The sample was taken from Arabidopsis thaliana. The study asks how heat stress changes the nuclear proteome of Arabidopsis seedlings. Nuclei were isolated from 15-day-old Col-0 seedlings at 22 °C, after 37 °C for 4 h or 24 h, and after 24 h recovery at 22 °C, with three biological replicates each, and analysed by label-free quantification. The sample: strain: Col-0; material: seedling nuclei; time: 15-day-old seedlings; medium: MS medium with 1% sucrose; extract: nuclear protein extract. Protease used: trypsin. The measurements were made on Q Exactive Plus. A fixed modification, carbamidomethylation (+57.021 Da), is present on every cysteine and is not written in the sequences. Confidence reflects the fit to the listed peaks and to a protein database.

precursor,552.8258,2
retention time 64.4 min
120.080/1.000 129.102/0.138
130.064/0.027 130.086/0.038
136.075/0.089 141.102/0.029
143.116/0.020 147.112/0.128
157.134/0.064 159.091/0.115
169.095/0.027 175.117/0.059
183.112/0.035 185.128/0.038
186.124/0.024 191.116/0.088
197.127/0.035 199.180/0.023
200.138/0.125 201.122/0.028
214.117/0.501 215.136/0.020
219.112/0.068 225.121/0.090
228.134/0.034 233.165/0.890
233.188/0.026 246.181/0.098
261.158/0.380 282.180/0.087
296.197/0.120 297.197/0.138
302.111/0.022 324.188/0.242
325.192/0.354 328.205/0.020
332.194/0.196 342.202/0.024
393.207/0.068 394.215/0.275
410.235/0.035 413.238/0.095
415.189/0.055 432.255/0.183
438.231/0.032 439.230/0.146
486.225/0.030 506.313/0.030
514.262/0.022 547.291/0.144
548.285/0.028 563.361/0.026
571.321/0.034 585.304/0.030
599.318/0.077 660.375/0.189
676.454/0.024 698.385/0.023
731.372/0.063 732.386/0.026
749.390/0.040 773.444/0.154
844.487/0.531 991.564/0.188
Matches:
- IFALLDWVK: 0.99
Bond coverage: 8 of 8; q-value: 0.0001; Measured neutral mass: 1103.637 Da
Fragment annotation: 120.08 (immonium F), 129.10 (y1-H2O), 130.09 (y1-NH3), 147.11 (y1), 157.13 (int AL-CO), 159.09 (immonium W), 185.13 (int AL), 191.12 (int FA-CO), 219.11 (int FA), 233.17 (a2), 246.18 (y2), 261.16 (b2), 302.11 (int DW), 332.19 (b3), 342.20 (int LLD), 413.24 (int ALLD), 432.26 (y3), 514.26 (int LDWV), 547.29 (y4), 660.38 (y5), 773.44 (y6), 844.49 (y7), 991.56 (y8)